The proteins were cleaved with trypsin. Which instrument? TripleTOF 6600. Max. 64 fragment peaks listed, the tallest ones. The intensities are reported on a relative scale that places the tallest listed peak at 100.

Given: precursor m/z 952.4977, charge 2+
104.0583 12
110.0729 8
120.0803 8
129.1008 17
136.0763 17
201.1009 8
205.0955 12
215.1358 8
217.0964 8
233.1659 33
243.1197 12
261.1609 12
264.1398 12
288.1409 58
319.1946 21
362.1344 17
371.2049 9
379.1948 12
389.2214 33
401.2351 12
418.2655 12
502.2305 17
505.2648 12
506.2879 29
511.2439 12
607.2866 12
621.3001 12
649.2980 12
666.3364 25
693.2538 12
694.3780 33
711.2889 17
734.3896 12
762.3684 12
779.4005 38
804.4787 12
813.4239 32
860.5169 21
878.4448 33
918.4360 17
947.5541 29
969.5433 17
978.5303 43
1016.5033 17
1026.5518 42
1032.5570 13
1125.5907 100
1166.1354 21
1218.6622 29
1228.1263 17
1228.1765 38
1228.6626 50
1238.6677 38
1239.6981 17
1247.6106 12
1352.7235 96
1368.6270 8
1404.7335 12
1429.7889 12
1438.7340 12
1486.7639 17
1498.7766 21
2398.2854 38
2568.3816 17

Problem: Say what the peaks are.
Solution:
* 319.19 = y(3) +TAK
* 418.27 = y(4) +V
* 694.38 = y(6) +FE
* 978.53 = y(9) +GNI
* 1125.59 = y(10) +F
* 1238.67 = y(11) +I
* 1352.72 = y(12) +N
* 261.16 = b(2) +FI
* 389.22 = b(3) +Q
* 666.34 = b(5) +YN
* 779.40 = b(6) +I
* 1486.76 = b(12)
* 129.10 = y(1)-H2O
* 401.24 = y(4)-NH3
* 1498.78 = y(13)-NH3
* 813.42 = y(14)-H2O²⁺
* 371.20 = b(3)-H2O
* 649.30 = b(5)-NH3
* 762.37 = b(6)-NH3
* 233.17 = a(2)
* 205.10 = internal FG
* 120.08 = imm(F)
* 136.08 = imm(Y)

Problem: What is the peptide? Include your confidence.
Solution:
1) FIQYNIFGNIFEVTAK, confident, 99%
Probable co-eluting peptide: TMEWYINNPDWWGDVSGALLPHPR [z=3] - y(4) 506.29, y(8) 860.52, y(12) 1218.66, y(13) 1404.73